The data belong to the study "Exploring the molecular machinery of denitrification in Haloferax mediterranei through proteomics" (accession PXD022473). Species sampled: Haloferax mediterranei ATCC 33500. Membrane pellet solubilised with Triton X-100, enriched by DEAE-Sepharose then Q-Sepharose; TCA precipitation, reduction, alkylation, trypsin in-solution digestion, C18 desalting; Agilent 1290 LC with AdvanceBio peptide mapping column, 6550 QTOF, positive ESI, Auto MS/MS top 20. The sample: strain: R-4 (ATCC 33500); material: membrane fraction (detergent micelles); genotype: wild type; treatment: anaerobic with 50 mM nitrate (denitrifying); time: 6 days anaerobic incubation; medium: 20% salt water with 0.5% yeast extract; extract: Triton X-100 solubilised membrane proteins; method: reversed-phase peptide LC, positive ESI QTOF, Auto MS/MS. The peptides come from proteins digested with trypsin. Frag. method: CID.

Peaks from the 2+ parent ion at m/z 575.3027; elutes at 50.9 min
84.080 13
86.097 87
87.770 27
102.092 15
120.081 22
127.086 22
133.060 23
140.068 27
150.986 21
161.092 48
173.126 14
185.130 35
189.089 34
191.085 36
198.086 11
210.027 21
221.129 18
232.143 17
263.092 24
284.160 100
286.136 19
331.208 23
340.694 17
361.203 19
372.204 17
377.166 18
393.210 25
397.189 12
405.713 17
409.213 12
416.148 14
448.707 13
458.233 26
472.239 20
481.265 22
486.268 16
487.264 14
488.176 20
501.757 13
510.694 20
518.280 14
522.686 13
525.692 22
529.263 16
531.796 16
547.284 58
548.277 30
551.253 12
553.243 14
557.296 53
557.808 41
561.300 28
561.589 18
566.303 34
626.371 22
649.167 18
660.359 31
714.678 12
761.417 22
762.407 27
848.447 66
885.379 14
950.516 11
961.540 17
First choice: TSLSTLTDVGR (90%)
Calculated mass: 1148.6037 Da
Intensity explained: 39%
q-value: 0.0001
Precursor neutral mass: 1148.591 Da
Residues the ladder does not order: T1-S2, T7-D8, G10-R11
Assigned peaks: 232.143 is y2, 331.208 is y3, 547.284 is y5, 660.359 is y6, 761.417 is y7, 848.447 is y8, 961.540 is y9, 481.265 is y9++, 189.089 is b2, 529.263 is y5-H2O, 372.204 is y7-H2O++, 284.160 is b3-H2O, 472.239 is b5-H2O, 161.092 is a2, 566.303 is precursor-H2O++, 86.097 is Imm-L/I